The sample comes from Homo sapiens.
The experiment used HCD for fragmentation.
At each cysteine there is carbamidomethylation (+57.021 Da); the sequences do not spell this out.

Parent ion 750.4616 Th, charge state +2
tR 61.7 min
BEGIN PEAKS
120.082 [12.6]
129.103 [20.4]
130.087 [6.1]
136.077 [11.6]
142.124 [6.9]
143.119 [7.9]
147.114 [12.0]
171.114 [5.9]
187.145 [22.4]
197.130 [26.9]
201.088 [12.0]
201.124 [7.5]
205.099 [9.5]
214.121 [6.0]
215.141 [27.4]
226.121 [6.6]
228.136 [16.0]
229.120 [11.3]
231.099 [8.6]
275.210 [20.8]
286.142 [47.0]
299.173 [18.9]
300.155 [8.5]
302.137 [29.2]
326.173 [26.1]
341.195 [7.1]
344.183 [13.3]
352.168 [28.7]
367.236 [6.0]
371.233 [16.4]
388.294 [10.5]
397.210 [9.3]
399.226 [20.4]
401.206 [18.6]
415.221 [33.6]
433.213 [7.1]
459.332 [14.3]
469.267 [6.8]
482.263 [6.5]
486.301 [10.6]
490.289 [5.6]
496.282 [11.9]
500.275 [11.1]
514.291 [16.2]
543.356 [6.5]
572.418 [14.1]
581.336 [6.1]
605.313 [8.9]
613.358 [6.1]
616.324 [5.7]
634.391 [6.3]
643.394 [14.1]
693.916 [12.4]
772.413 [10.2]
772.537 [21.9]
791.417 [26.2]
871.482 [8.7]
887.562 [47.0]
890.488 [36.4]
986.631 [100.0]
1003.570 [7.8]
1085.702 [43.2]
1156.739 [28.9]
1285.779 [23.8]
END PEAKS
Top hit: LTEAVVDSILAIKK
Reliability: 0.99
Formula: C68H122N16O21
Theoretical neutral mass: 1498.8970 Da
Precursor mass error: +7.7 ppm
Explained intensity: 66%
Backbone bonds with an ion: 12 of 13
Protein match: T-complex protein 1 subunit zeta (CCT6A, P40227)
Residues the ladder does not order: S8-I9
Peak assignments: 147.11 y1, 275.21 y2, 388.29 y3, 459.33 y4, 572.42 y5, 772.54 y7, 887.56 y8, 986.63 y9, 1085.70 y10, 543.36 y10(2+), 1156.74 y11, 1285.78 y12, 643.39 y12(2+), 693.92 y13(2+), 215.14 b2, 344.18 b3, 415.22 b4, 514.29 b5, 613.36 b6, 129.10 y1-18, 130.09 y1-17, 634.39 y12-18(2+), 197.13 b2-18, 326.17 b3-18, 397.21 b4-18, 496.28 b5-18, 187.15 a2, 143.12 internal AV-28, 171.11 internal AV, 201.09 internal EA, 201.12 internal SI, 231.10 internal TE, 300.16 internal EAV, 302.14 internal TEA, 399.23 internal EAVV, 401.21 internal TEAV